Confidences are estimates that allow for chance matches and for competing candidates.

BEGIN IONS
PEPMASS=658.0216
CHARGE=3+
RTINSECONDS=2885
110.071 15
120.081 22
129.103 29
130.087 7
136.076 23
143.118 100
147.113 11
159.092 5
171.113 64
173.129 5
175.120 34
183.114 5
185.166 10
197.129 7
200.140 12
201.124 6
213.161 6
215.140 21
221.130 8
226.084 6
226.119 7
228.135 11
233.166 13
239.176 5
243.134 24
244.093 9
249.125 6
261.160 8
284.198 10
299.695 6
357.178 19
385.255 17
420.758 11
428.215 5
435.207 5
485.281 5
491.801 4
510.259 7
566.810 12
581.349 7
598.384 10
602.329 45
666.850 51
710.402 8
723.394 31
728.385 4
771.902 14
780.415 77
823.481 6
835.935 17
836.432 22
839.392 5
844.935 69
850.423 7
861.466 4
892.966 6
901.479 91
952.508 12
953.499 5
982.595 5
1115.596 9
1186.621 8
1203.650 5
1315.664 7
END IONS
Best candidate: AVIENLEAYELEGRPLR
Probability correct: 0.50
Next best: AVLENLEAYELEGRPLR, 0.50
Fragment matches under the best match: 143.118 -> a2 | 901.479 -> y15^2+ | 780.415 -> y13^2+ | 844.935 -> y14^2+ | 171.113 -> b2 | 666.850 -> y11^2+ | 602.329 -> y10^2+ | 175.120 -> y1 | 723.394 -> y12^2+ | 243.134 -> internal IE | 136.076 -> Imm-Y | 836.432 -> y14-H2O^2+ isotope | 215.140 -> internal IE-CO | 357.178 -> internal IEN | 385.255 -> y3 | 835.935 -> y14-H2O^2+ | 771.902 -> y13-NH3^2+ | 200.140 -> internal NL-CO | 566.810 -> y9^2+ | 420.758 -> y7^2+ | 228.135 -> internal NL | 284.198 -> b3 | 185.166 -> internal VI-CO | 598.384 -> y5 | 244.093 -> internal EN | 1115.596 -> y9-NH3 | 710.402 -> y6-NH3 | 1186.621 -> y10-NH3 | 1315.664 -> y11-NH3 | 581.349 -> y5-NH3 | 510.259 -> b5-NH3 | 213.161 -> internal VI | 892.966 -> y15-NH3^2+ | 823.481 -> y7-NH3 | 299.695 -> y5^2+ | 226.084 -> internal EN-H2O | 428.215 -> internal NLEA | 485.281 -> y8^2+ | 1203.650 -> y10

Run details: Digested with trypsin. Fragmentation = HCD.